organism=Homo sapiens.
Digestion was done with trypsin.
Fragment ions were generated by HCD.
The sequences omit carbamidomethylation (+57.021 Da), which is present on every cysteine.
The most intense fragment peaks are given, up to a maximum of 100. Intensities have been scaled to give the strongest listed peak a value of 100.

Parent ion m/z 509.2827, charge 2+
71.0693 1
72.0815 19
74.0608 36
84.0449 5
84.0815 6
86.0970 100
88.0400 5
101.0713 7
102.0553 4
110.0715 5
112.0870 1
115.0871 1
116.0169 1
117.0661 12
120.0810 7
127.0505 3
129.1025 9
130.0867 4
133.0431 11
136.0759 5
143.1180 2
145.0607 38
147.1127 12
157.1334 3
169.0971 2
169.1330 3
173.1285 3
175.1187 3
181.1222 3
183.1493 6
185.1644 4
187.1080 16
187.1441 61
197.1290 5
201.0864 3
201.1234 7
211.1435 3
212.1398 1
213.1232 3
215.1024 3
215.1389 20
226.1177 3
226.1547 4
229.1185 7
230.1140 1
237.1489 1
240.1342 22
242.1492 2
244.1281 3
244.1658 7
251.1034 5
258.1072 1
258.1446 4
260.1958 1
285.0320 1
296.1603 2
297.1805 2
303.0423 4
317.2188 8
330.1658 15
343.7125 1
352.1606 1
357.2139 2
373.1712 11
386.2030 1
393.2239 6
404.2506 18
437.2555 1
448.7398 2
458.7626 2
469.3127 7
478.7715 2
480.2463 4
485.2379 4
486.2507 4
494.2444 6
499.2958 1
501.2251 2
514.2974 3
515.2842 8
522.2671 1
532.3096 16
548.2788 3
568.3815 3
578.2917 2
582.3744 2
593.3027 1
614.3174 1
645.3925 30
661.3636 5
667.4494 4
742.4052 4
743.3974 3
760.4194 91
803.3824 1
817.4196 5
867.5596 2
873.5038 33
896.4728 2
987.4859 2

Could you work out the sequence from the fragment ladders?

Precursor at m/z 509.2827 and 2+, hence neutral mass 1016.551 Da.

For the y series, read from the C-terminus and start from water plus a proton (19.018):
y1 147.1127: +128.0949 = K
y2 260.1958: +113.0831 = L/I
y3 317.2188: +57.0230 = G
y4 404.2506: +87.0318 = S
y5 532.3096: +128.0590 = Q
y6 645.3925: +113.0829 = L/I
y7 760.4194: +115.0269 = D
y8 873.5038: +113.0844 = L/I
From the end of the y ladder to the whole peptide (MH+): 144.05 = possibly G + S

Here is the b series, read from the N-terminus and starting from a proton (1.007):
b 145.0607: +144.0534 = possibly G + S
b 258.1446: +113.0839 = L/I
b 373.1712: +115.0266 = D
b 486.2507: +113.0795 = L/I
b 614.3174: +128.0667 = Q

Partial sequence: [gap 144.0534]LDLQSGLK. Each L may be isoleucine.

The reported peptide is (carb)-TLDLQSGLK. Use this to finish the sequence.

(carb)-T accounts for the 144.0534 gap (calc. 144.053).
Calculated mass 1016.550 Da; observed 1016.551 Da.

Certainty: near certain, 99%
Interpreted peaks: y1 = 147.1127; y2 = 260.1958; y3 = 317.2188; y4 = 404.2506; y5 = 532.3096; y6 = 645.3925; y7 = 760.4194; y8 = 873.5038; y8 2+ = 437.2555; b1 = 145.0607; b2 = 258.1446; b3 = 373.1712; b4 = 486.2507; b5 = 614.3174; y1-H2O = 129.1025; y1-NH3 = 130.0867; y5-H2O = 514.2974; y5-NH3 = 515.2842; y7-H2O = 742.4052; y7-NH3 = 743.3974; b2-H2O = 240.1342; a1 = 117.0661; internal-LD-CO = 201.1234; internal-LD = 229.1185; internal-LQ = 242.1492; internal-LQSG = 386.2030; imm(T) = 74.0608; imm(Q-NH3) = 84.0449; imm(K-NH3) = 84.0815; imm(L/I) = 86.0970; imm(D) = 88.0400; imm(Q) = 101.0713